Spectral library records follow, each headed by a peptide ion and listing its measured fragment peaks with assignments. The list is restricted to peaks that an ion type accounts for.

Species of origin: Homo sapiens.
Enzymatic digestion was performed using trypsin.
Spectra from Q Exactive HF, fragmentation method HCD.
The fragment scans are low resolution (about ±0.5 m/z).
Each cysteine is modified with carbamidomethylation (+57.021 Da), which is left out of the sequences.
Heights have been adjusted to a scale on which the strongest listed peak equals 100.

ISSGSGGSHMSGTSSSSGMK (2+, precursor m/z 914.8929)
[129.13, 42] = y1-H2O
[147.17, 65] = y1
[278.18, 39] = y2
[335.23, 51] = y3
[422.24, 25] = y4
[509.32, 36] = y5
[596.27, 41] = y6
[598.70, 23] = y12++
[683.36, 52] = y7
[699.50, 30] = y15++
[742.45, 29] = a9
[770.40, 38] = b9
[814.95, 24] = y18++
[841.33, 59] = y9
[858.69, 28] = y19++
[928.44, 100] = y10
[1059.52, 56] = y11
[1397.56, 24] = y15
ID confidence: almost certain, 99%

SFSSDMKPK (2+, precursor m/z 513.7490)
[120.24, 4] = immonium F
[129.20, 24] = y1-H2O
[147.15, 7] = y1
[207.17, 76] = a2
[226.21, 16] = y2-H2O
[235.13, 13] = b2
[244.18, 100] = y2
[372.25, 5] = y3
[503.31, 6] = y4
[618.39, 4] = y5
[705.35, 8] = y6
[792.41, 23] = y7
[793.38, 4] = y7 isotope
ID confidence: almost certain, 99%